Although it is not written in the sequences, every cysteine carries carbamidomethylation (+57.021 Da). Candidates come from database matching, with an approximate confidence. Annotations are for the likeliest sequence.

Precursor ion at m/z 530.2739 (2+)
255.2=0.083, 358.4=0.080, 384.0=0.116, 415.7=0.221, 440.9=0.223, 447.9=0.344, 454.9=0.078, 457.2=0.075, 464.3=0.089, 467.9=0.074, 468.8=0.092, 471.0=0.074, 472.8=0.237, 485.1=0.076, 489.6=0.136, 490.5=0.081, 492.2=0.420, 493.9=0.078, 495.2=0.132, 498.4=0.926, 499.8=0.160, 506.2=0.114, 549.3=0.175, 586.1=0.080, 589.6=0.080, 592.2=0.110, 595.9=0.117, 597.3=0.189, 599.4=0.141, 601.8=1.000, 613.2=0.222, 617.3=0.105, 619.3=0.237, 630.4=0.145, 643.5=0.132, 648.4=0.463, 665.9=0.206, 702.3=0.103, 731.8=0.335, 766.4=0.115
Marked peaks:
y7++	472.8
b4	506.2
b5	619.3
b6	766.4
b7++	447.9
b2-NH3	255.2
Peptide: DRPHLM(ox)KF [confident, 99%]
Chemical formula: C47H74N14O12S
Precursor mass error: +0.1 ppm
Intensity explained: 14%
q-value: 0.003
Taxon: Schizosaccharomyces pombe
Measured neutral mass: 1058.533 Da
Residues whose order the peaks leave open: R2-H4

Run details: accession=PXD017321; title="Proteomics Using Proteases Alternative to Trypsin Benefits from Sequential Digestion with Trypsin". Species: Schizosaccharomyces pombe OY26. Peptides were fragmented with CID and the spectra were recorded on LTQ Orbitrap Elite. Fragment tolerance: 0.5 m/z.